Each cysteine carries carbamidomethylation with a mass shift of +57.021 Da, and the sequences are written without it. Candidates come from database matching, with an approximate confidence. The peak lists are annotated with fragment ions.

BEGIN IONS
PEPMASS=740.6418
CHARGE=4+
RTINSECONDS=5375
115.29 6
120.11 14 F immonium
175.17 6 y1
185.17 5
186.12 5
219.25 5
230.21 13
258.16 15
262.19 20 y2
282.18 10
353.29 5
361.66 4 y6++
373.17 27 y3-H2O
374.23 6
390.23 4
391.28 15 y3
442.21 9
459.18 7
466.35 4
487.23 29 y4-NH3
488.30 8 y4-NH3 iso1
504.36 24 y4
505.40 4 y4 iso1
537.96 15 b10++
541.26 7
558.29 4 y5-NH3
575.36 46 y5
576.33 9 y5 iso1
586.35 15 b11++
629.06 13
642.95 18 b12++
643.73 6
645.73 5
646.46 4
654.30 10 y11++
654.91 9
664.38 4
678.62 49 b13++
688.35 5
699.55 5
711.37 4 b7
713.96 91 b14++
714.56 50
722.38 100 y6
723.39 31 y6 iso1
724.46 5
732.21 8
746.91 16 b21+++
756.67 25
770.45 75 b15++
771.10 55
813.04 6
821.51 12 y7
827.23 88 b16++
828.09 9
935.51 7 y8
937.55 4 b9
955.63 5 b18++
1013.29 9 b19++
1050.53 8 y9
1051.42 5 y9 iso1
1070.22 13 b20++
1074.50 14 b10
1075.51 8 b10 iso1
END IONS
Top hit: VGVEAVRPEHPLAALLPCDNVFAIESR 99%
Chemical formula: C131H211N37O39S
Precursor error: -0.2 ppm
Neutral mass: 2958.538 Da
Stretches of unproven order: V1-R7, P8-E9, P17-C18

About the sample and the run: Experimental condition: organism: Salmonella enterica serovar Typhimurium; material: cells; medium: M9CA medium with glucose. The protein sample was treated with trypsin for digestion. What were the spectra measured on? Orbitrap Fusion Lumos. The fragment scans are low resolution (about ±0.5 m/z).